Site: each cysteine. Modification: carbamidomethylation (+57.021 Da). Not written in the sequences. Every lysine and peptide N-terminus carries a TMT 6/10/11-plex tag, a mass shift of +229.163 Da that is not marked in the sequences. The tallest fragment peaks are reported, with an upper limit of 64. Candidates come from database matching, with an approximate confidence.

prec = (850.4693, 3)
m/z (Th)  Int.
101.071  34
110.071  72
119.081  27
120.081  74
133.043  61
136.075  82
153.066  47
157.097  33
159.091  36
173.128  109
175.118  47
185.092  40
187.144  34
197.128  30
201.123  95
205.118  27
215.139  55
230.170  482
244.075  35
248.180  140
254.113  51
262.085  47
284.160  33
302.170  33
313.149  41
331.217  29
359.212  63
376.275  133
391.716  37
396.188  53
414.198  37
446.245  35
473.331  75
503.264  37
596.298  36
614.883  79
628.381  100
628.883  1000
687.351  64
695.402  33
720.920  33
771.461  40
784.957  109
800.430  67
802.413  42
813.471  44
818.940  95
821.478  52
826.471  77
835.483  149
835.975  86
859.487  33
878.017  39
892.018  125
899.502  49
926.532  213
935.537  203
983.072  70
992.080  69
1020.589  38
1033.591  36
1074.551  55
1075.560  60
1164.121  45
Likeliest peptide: ESGPSLVKPSQTLSLTCTVS (prob. 0.99)
Mods: only the fixed ones; Cleavages seen: 14 of 19; Peptide ends: one end was not made by the enzyme
Interpreted peaks: 205.118 [y2 +VS] | 359.212 [b1 +E] | 446.245 [b2 +S] | 503.264 [b3 +G] | 687.351 [b5 +PS] | 800.430 [b6 +L] | 899.502 [b7 +V] | 628.883 [b8^2 +K] | 720.920 [b10^2 +PS] | 784.957 [b11^2 +Q] | 835.483 [b12^2 +T] | 892.018 [b13^2 +L] | 935.537 [b14^2 +S] | 992.080 [b15^2 +L] | 826.471 [b12-18^2] | 926.532 [b14-18^2] | 983.072 [b15-18^2] | 1033.591 [b16-18^2] | 331.217 [a1] | 157.097 [PS-28 internal] | 173.128 [SL-28 internal] | 185.092 [PS internal] | 187.144 [TL-28 internal] | 197.128 [TL-18 internal] | 201.123 [SL internal] | 215.139 [TL internal] | 244.075 [TC-18 internal] | 262.085 [TC internal] | 284.160 [TLS-18 internal] | 302.170 [TLS internal] | 313.149 [PSQ internal] | 414.198 [PSQT internal] | 101.071 [immonium Q] | 133.043 [immonium C(cam)] | 230.170 [cleaved tag]

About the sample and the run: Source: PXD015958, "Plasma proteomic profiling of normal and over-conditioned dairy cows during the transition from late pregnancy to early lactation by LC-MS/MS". The sample analysed here came from Bos taurus. The sample: strain: Holstein; material: blood plasma. Digest: trypsin. Analysis was carried out on Q Exactive Plus.